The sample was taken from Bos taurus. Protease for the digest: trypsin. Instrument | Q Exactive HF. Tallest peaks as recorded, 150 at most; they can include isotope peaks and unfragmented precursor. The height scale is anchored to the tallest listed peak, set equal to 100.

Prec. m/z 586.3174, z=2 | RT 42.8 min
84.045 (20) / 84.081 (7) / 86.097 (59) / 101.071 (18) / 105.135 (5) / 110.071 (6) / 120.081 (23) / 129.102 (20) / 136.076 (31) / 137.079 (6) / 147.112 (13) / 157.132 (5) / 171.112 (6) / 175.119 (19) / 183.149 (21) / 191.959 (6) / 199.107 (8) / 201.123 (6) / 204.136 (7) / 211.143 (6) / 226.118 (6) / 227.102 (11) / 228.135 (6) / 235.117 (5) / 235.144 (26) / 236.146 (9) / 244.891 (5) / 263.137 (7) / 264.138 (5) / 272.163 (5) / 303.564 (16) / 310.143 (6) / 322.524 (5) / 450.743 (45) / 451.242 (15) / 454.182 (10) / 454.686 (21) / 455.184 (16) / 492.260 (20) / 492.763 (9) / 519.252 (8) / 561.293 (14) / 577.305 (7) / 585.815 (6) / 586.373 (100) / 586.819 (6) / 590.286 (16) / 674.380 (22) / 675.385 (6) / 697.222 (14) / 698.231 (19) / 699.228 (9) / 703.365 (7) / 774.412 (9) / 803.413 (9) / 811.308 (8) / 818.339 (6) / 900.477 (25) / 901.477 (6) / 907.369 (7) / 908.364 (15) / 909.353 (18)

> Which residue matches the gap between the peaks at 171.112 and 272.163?
A difference of 101.051 is observed; it matches threonine (T), residue mass 101.048.

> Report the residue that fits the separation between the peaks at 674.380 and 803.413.
With a residue mass of 129.043, glutamate (E) matches the gap of 129.033.

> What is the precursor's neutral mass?
Take the m/z, subtract 1.00728, multiply what remains by 2, and you get 1170.620 Da.

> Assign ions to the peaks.
y1 +R = 175.119 | y5 = 561.293 | y6 +L = 674.380 | y7 +E = 803.413 | y8 +P = 900.477 | y8++ = 450.743 | b2 +LG = 171.112 | b3 +T = 272.163 | y9-H2O++ = 492.260 | precursor-H2O++ = 577.305 | imm. E-H2O = 84.045 | imm. L/I = 86.097 | y8++ isotope = 451.242 | y9-H2O++ isotope = 492.763 | y6 isotope = 675.385 | y8 isotope = 901.477

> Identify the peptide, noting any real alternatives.
LGTPELSVAER (confident, 99%)

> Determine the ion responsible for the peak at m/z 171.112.
The peak at m/z 171.112 is the ion b2, which here means the first 2 residues (LG), charge 1+.

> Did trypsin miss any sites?
None present.